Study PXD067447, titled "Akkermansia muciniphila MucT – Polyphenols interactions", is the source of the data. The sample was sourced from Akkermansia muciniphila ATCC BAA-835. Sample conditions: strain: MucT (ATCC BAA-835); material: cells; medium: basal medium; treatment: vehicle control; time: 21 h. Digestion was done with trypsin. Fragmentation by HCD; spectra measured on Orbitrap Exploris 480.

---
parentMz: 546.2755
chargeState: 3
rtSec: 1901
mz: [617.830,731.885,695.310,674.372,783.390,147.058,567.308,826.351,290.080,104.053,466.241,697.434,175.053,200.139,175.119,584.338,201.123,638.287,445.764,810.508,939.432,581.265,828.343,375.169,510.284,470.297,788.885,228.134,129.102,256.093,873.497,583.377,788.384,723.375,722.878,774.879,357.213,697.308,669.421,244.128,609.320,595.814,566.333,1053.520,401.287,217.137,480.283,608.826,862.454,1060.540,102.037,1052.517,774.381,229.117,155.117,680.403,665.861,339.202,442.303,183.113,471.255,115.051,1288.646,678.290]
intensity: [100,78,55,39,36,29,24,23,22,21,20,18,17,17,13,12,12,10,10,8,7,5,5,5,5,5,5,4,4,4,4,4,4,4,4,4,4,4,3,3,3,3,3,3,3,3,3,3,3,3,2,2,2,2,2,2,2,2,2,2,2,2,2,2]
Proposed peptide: ACDITNEGFRELLR (very strong)
Formula: C69H113N21O23S; Monoisotopic mass: 1635.8039 Da; Precursor mass error: +0.5 ppm; Explained intensity: 59%; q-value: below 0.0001; Protein: Xaa-Pro aminopeptidase (Amuc_1106, B2UR47); Location: 188-201; Organism: Akkermansia muciniphila; Neutral mass: 1635.805 Da
Fragment assignments: y(10)++ = 617.830, y(12)++ = 731.885, y(11)++ = 674.372, y(13)++ = 783.390, a(2) = 147.058, y(9)++ = 567.308, b(3) = 290.080, b(2) = 175.053, y(1) = 175.119, internal DI-CO = 201.123, y(7)++ = 445.764, y(8)++ = 510.284, y(7)-NH3 = 873.497, y(12)-NH3++ = 723.375, y(12)-H2O++ = 722.878, y(13)-NH3++ = 774.879, y(10)-NH3++ = 609.320, y(3) = 401.287, y(10)-H2O++ = 608.826, y(13)-H2O++ = 774.381, internal DI = 229.117, y(11)-NH3++ = 665.861